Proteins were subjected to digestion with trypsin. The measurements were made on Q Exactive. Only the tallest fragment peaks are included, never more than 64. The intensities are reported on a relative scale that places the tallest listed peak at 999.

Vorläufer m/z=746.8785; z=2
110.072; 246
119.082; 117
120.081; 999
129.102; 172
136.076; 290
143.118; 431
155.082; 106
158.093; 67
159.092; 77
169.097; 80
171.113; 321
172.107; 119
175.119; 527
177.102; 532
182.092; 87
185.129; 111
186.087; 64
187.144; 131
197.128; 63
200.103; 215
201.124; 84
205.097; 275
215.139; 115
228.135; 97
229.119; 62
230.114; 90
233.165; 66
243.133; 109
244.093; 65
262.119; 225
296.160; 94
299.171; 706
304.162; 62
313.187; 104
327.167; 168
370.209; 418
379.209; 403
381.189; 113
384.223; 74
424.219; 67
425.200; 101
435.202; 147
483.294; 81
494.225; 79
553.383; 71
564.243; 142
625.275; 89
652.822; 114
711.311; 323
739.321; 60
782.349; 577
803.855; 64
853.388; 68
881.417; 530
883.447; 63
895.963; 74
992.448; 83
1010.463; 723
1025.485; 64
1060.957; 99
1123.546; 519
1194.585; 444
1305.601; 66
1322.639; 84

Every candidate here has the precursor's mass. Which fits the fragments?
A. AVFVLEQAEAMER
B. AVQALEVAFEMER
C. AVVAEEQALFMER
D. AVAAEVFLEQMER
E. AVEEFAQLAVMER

Pick B, AVQALEVAFEMER. Matched b and y ion counts: 5 for A, 15 for B, 5 for C, 6 for D and 5 for E.

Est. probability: 99%
Peak assignments: 120.08 = imm. F; 143.12 = a2; 158.09 = y1-NH3; 171.11 = b2; 172.11 = int QA-CO; 175.12 = y1; 185.13 = int AL; 200.10 = int QA; 201.12 = int EV-CO; 215.14 = int LE-CO; 228.14 = int VQ; 229.12 = int EV; 243.13 = int LE; 299.17 = b3; 304.16 = y2; 313.19 = int QAL; 370.21 = b4; 435.20 = y3; 483.29 = b5; 564.24 = y4; 652.82 = y11-H2O^2+; 711.31 = y5; 782.35 = y6; 881.42 = y7; 992.45 = y8-H2O; 1010.46 = y8; 1123.55 = y9; 1194.59 = y10; 1322.64 = y11
Likely also present: GFGFITQDGGGEDVFC[Carbamidomethyl]HHTAINMDGFR [z=4] - 205.10 = b2; 262.12 = b3; 379.21 = y3; 625.28 = y5; 739.32 = y6